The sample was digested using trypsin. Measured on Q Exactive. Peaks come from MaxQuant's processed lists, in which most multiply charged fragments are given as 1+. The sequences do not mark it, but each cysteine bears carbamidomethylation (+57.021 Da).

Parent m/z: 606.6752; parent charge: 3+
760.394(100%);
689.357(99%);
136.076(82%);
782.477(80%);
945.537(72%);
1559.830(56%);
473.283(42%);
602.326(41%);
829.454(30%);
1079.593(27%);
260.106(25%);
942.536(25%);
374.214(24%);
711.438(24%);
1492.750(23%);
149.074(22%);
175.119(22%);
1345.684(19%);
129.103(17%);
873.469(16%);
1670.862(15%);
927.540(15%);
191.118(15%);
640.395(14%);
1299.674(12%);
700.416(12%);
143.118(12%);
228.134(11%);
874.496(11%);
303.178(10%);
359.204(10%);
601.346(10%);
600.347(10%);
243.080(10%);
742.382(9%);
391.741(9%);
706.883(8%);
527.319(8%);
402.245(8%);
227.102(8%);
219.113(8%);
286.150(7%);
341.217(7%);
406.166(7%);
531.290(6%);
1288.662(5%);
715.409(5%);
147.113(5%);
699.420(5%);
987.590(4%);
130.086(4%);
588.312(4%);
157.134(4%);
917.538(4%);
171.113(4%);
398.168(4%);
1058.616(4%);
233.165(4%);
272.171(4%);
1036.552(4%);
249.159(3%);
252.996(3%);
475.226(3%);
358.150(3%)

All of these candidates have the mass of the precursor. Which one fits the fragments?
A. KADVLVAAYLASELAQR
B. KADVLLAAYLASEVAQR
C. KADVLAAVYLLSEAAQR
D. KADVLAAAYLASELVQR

Answer: B

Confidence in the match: 99%
Peak identities: 175.119 = y1 | 303.178 = y2 | 374.214 = y3 | 473.283 = y4 | 602.326 = y5 | 689.357 = y6 | 760.394 = y7 | 873.469 = y8 | 1036.552 = y9 | 527.319 = b5 | 640.395 = b6 | 711.438 = b7 | 782.477 = b8 | 391.741 = b8^2 | 945.537 = b9 | 1058.616 = b10 | 286.150 = y2-17 | 742.382 = y7-18 | 143.118 = internal VA-28 | 171.113 = internal VA | 136.076 = immonium Y